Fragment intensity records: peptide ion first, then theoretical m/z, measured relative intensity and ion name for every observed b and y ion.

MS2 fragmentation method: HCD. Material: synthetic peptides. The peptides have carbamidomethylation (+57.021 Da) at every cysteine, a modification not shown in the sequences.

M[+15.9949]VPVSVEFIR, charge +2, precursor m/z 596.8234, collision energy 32
175.119 -> 0.03 <y1>
247.111 -> 0.14 <b2>
435.271 -> 0.03 <y3>
473.771 -> 0.14 <y8^2+>
564.314 -> 0.04 <y4>
663.382 -> 0.03 <y5>
750.414 -> 0.28 <y6>
849.483 -> 0.08 <y7>
946.536 -> 1.00 <y8>

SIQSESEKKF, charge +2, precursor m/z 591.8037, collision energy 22
166.086 -> 0.08 <y1>
201.123 -> 0.34 <b2>
294.181 -> 0.18 <y2>
329.182 -> 0.23 <b3>
416.214 -> 0.06 <b4>
422.276 -> 0.22 <y3>
491.746 -> 1.00 <y8^2+>
509.264 -> 0.58 <b9^2+>
545.257 -> 0.09 <b5>
548.288 -> 0.09 <y9^2+>
638.351 -> 0.19 <y5>
761.331 -> 0.13 <b7>
767.393 -> 0.10 <y6>
854.425 -> 0.55 <y7>
889.426 -> 0.10 <b8>
982.484 -> 0.53 <y8>
1017.521 -> 0.09 <b9>

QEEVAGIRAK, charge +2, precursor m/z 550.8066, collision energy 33
147.113 -> 0.13 <y1>
218.150 -> 0.09 <y2>
258.108 -> 0.16 <b2>
308.200 -> 0.04 <y6^2+>
357.735 -> 0.07 <y7^2+>
374.251 -> 0.12 <y3>
387.151 -> 0.14 <b3>
422.256 -> 0.25 <y8^2+>
477.754 -> 0.22 <b9^2+>
486.219 -> 0.03 <b4>
486.777 -> 0.03 <y9^2+>
487.335 -> 0.10 <y4>
544.357 -> 0.67 <y5>
615.394 -> 1.00 <y6>
714.462 -> 0.33 <y7>
727.362 -> 0.01 <b7>
843.505 -> 0.49 <y8>
954.500 -> 0.01 <b9>
972.547 -> 0.07 <y9>

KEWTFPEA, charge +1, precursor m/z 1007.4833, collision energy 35
219.098 -> 0.04 <y2>
258.145 -> 0.40 <b2>
316.150 -> 1.00 <y3>
444.224 -> 0.39 <b3>
463.219 -> 0.37 <y4>
545.272 -> 0.33 <b4>
692.340 -> 0.63 <b5>
750.346 -> 0.02 <y6>
789.393 -> 0.02 <b6>
918.436 -> 0.03 <b7>

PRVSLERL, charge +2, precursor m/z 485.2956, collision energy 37
132.102 -> 0.22 <y1>
254.161 -> 0.61 <b2>
288.203 -> 0.32 <y2>
341.698 -> 0.07 <b6^2+>
417.246 -> 0.10 <y3>
419.748 -> 0.32 <b7^2+>
436.769 -> 0.14 <y7^2+>
440.262 -> 0.30 <b4>
553.346 -> 0.45 <b5>
617.362 -> 0.56 <y5>
682.388 -> 0.99 <b6>
716.430 -> 1.00 <y6>

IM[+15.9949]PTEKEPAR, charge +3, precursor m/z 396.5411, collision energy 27
172.108 -> 0.05 <y3^2+>
175.119 -> 0.09 <y1>
246.156 -> 0.02 <y2>
261.127 -> 0.15 <b2>
300.677 -> 0.03 <y5^2+>
343.209 -> 0.43 <y3>
365.198 -> 0.02 <y6^2+>
415.722 -> 0.13 <y7^2+>
464.248 -> 1.00 <y8^2+>
472.251 -> 0.18 <y4>
537.766 -> 0.25 <y9^2+>
600.346 -> 0.13 <y5>
729.389 -> 0.16 <y6>
830.437 -> 0.13 <y7>
927.489 -> 0.02 <y8>